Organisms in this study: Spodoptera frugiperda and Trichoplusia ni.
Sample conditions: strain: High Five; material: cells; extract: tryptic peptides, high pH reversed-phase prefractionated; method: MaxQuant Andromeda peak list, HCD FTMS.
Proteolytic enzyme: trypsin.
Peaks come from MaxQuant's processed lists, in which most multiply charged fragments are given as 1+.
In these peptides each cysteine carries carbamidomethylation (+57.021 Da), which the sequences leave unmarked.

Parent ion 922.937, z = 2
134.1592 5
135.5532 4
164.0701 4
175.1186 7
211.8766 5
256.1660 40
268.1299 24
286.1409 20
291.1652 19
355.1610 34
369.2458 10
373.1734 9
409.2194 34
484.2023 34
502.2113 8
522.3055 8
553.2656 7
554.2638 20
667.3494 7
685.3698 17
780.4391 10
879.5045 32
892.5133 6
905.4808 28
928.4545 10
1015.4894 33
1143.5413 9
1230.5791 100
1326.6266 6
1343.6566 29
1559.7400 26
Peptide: [Acetyl]-GSVSELSQSNEYLSFR, confident, 99%
Elemental formula: C79H121N21O30; Share of listed intensity explained: 67%; Bonds covered: 11 of 15; Protein: Maspardin (LOC113495461, A0A7E5VNU4); Position in protein: 2-17; Taxon: Trichoplusia ni
What each peak is:
175.1186 y1
268.1299 b3-H2O
286.1409 b3
355.1610 b4-H2O
373.1734 b4
409.2194 y3
484.2023 b5-H2O
502.2113 b5
522.3055 y4
685.3698 y5
928.4545 y7
1015.4894 y8
1143.5413 y9
1230.5791 y10
1326.6266 y11-NH3
1343.6566 y11
1559.7400 y13